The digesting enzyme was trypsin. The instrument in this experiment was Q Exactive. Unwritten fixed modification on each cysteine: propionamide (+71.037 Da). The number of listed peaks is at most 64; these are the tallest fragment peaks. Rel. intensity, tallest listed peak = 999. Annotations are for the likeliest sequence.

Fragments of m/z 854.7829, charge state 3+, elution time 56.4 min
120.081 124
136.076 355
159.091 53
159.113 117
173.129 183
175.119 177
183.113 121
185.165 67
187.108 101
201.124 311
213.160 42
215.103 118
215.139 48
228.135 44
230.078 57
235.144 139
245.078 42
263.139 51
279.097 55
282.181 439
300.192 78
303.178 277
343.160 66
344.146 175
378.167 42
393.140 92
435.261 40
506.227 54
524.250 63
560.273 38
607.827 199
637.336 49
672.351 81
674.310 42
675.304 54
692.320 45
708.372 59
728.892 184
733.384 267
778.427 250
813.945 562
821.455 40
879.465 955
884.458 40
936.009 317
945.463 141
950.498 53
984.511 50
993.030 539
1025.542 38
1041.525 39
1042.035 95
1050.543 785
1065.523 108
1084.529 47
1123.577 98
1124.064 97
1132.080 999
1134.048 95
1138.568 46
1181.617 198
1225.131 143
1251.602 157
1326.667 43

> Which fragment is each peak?
y1 +R at 175.119 | y2 +Q at 303.178 | y6 at 733.384 | y8 +PD at 945.463 | y10^2 +IR at 607.827 | y11^2 +E at 672.351 | y12^2 +L at 728.892 | y13^2 +V at 778.427 | y14^2 +A at 813.945 | y15^2 +M at 879.465 | y16^2 +L at 936.009 | y17^2 +N at 993.030 | y18^2 +D at 1050.543 | y19^2 +Y at 1132.080 | y20^2 +V at 1181.617 | y21^2 +S at 1225.131 | b2 +LS at 201.124 | b3 +V at 300.192 | b6 +YDN at 692.320 | y11-NH3 at 1326.667 | y17-NH3^2 at 984.511 | y18-NH3^2 at 1042.035 | b2-H2O at 183.113 | b3-H2O at 282.181 | b5-H2O at 560.273 | b6-H2O at 674.310 | b6-NH3 at 675.304 | a2 at 173.129 | internal-SV-CO at 159.113 | internal-VL-CO at 185.165 | internal-SV at 187.108 | internal-VL at 213.160 | internal-LT at 215.139 | internal-NL at 228.135 | internal-DN at 230.078 | internal-VY-CO at 235.144 | internal-VY at 263.139 | internal-YD at 279.097 | internal-DNL at 343.160 | internal-VYD at 378.167 | internal-YDN at 393.140 | internal-YDNL at 506.227 | imm Y at 136.076

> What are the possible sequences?
LSVYDNLMAVLEIRPDLTSEQR
Confidence: very high, 99%
Not ruled out: none

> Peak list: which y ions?
y1, y2, y6, y8, y10, y11, y12, y13, y14, y15, y16, y17, y18, y19, y20 and y21.

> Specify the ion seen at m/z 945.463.
m/z 945.463 corresponds to y8, i.e. the last 8 residues (PDLTSEQR), charge 1+.

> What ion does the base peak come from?
At m/z 1132.080: y19^2, corresponding to the last 19 residues (YDNLMAVLEIRPDLTSEQR), charge 2+.